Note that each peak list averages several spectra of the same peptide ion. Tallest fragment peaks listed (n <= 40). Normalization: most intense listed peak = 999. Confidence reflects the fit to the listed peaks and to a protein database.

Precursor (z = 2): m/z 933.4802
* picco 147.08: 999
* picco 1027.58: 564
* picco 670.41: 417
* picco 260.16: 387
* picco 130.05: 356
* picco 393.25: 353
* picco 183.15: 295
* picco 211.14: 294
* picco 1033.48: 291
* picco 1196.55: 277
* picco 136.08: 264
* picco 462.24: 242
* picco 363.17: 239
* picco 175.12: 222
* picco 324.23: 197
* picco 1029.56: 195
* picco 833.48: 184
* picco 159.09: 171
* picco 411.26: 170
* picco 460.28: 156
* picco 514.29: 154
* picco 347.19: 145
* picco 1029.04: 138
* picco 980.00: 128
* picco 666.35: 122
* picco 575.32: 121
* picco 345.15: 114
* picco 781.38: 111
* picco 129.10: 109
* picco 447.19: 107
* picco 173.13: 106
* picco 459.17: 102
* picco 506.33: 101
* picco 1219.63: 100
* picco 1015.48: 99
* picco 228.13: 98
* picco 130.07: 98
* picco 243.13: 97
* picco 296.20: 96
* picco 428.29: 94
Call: FSQVIDEDVYPILSLQ [0.99]
Molecular formula: C86H132N18O28
From protein: Argininosuccinate lyase (argH, P11447)
Residues: 413-428
Species: Escherichia coli
Residues whose order the peaks leave open: F1-Q3, D6-V9, P11-I12
Ions assigned:
* picco 147.08: 999 <y1>
* picco 1027.58: 564 <none>
* picco 670.41: 417 <y6>
* picco 260.16: 387 <y2>
* picco 130.05: 356 <y1-NH3>
* picco 393.25: 353 <none>
* picco 183.15: 295 <PI-CO internal>
* picco 211.14: 294 <PI internal>
* picco 1033.48: 291 <b9>
* picco 1196.55: 277 <b10>
* picco 136.08: 264 <immonium Y>
* picco 462.24: 242 <b4>
* picco 363.17: 239 <b3>
* picco 175.12: 222 <none>
* picco 324.23: 197 <PIL internal>
* picco 1029.56: 195 <y9-H2O>
* picco 833.48: 184 <y7>
* picco 159.09: 171 <none>
* picco 411.26: 170 <PILS internal>
* picco 460.28: 156 <y4>
* picco 514.29: 154 <none>
* picco 347.19: 145 <y3>
* picco 1029.04: 138 <none>
* picco 980.00: 128 <none>
* picco 666.35: 122 <none>
* picco 575.32: 121 <b5>
* picco 345.15: 114 <b3-H2O>
* picco 781.38: 111 <none>
* picco 129.10: 109 <none>
* picco 447.19: 107 <none>
* picco 173.13: 106 <none>
* picco 459.17: 102 <DEDV internal>
* picco 506.33: 101 <none>
* picco 1219.63: 100 <none>
* picco 1015.48: 99 <b9-H2O>
* picco 228.13: 98 <QV internal>
* picco 130.07: 98 <none>
* picco 243.13: 97 <y2-NH3>
* picco 296.20: 96 <none>
* picco 428.29: 94 <none>

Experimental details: The material is from Escherichia coli. Peptide fragmentation: HCD.